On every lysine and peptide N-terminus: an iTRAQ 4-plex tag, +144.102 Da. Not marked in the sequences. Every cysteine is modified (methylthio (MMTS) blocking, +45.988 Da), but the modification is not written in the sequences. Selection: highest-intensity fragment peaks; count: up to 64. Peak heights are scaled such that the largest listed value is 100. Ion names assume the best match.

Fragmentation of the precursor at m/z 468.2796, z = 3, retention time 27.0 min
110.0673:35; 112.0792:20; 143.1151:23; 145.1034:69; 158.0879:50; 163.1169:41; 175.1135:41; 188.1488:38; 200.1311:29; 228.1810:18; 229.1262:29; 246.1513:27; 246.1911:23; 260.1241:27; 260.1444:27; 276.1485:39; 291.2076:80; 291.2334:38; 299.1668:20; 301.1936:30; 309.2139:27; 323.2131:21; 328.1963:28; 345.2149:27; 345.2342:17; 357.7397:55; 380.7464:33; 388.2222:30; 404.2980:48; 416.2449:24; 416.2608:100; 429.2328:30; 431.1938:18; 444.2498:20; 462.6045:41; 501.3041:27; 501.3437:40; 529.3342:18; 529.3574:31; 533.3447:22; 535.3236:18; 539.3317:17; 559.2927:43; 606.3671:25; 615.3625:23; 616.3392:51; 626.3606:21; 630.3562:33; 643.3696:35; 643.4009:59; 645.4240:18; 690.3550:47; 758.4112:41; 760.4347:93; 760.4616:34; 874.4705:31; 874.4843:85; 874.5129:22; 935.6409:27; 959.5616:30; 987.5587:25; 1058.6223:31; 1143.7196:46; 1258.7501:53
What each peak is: 246.1513 y2, 416.2608 y4, 643.4009 y6, 758.4112 y7, 645.4240 b3, 323.2131 b3++, 760.4347 b4, 874.4843 b5, 987.5587 b6, 1058.6223 b7, 229.1262 y2-NH3, 328.1963 y3-NH3, 626.3606 y6-NH3, 429.2328 b5-NH3++, 462.6045 parent-NH3+++
Top hit: DKLDNIAVAR
Assignment confidence: confident
Close rivals: none close
Formula: C55[13C]6H107N17[15N]2O18; Bond coverage: 6 of 9; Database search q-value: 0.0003; Measured neutral mass: 1401.817 Da

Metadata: The sample was prepared from Arabidopsis thaliana. The study searched for proteins downstream of the ubiquitin-conjugating enzyme PHO2 in Arabidopsis roots. It used iTRAQ-labelled quantitative membrane proteomics, comparing wild type and the pho2 mutant under two phosphate growth conditions, with SCX-fractionated replicate sets. Experimental condition: material: root; fraction: SCX fraction 48. The proteins underwent trypsin digestion. The experiment used TripleTOF 5600 as its mass spectrometer.